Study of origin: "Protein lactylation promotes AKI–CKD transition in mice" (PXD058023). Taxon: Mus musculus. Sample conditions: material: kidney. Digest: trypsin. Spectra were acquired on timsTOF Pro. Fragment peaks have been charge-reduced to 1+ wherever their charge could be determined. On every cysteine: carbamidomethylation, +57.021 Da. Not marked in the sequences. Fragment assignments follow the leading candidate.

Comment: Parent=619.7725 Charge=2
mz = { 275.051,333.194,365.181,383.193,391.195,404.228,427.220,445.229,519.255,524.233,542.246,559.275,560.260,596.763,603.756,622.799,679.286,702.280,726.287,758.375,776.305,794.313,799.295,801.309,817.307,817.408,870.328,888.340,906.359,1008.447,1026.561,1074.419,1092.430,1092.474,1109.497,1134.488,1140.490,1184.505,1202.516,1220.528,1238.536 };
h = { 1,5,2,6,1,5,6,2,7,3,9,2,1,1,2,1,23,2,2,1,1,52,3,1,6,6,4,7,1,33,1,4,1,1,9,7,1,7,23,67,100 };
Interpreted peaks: 333.194 y2 +WK, 404.228 y3 +A, 519.255 y4 +D, 679.286 y5 +C, 794.313 y6 +D, 1008.447 y7 +K(hib), 1109.497 y8 +T, 445.229 b3 +ETK(hib), 560.260 b4 +D, 906.359 b7 +CDA, 1092.430 b8 +W, 776.305 y6-18, 1092.474 y8-17, 427.220 b3-18, 542.246 b4-18, 702.280 b5-18, 817.307 b6-18, 888.340 b7-18, 1074.419 b8-18, 1238.536 precursor
Proposed peptides:
1. ETK(hib)DCDAWK, probability 90%
PTMs: hydroxyisobutyrylation on K3 | Chemical formula: C52H79N13O20S | Precursor error: +1.6 ppm | Cleavages seen: 8 of 8 | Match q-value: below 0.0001 | Protein match: Ornithine aminotransferase, mitochondrial (Oat, P29758) | Residues: 384-392 | Precursor neutral mass: 1237.530 Da